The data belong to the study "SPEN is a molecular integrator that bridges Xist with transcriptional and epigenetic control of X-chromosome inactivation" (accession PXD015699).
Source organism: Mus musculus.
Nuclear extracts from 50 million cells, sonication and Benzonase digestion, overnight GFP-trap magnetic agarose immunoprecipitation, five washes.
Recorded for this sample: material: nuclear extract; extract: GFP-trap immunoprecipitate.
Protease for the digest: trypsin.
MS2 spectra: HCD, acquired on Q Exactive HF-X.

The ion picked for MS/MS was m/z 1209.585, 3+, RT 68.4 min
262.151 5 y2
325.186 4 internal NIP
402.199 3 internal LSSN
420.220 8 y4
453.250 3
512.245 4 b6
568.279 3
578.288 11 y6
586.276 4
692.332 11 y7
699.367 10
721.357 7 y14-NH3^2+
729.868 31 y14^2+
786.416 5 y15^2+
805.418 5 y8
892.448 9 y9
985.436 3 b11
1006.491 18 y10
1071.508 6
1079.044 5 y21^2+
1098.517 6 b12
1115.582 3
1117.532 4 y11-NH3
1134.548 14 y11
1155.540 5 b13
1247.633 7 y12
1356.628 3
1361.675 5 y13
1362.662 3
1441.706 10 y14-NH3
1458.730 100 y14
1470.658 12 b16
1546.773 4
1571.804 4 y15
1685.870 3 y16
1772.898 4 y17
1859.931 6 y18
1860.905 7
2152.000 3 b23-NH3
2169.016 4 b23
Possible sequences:
1. GNGSPVNGSSQLGNSNPSLSSNIPNLQNSLNGTSASR, near certain
Modifications: none
Elemental formula: C145H240N50O59
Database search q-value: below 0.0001
Protein match: Nucleoporin SEH1 (Seh1l, Q8R2U0)
Position in protein: 321-357
Protein's organism: Mus musculus
Observed mass: 3625.733 Da